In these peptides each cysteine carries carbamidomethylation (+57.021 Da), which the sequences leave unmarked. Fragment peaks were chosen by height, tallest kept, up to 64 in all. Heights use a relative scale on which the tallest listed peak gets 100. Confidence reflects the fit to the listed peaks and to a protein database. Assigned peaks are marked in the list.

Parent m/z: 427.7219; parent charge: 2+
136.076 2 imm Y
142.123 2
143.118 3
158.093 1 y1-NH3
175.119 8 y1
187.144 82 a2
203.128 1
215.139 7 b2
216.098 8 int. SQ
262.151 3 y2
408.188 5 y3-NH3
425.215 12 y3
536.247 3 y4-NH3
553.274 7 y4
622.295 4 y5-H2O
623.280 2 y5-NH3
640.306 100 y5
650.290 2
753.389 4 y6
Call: TLSQYSR (99%)
Error: -0.2 ppm; Cleavages seen: 6 of 6; Species: Homo sapiens

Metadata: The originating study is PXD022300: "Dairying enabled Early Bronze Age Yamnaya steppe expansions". Biological source: Homo sapiens. Ancient dental calculus from individuals of the western Eurasian steppe, from the Eneolithic to the Late Bronze Age, was analysed by shotgun palaeoproteomics. The aim was to detect dietary milk proteins and their animal source, and to test whether dairying began at the start of the Early Bronze Age. Each run is one individual's calculus extract. Protease used: trypsin. The spectra were recorded on Q Exactive HF.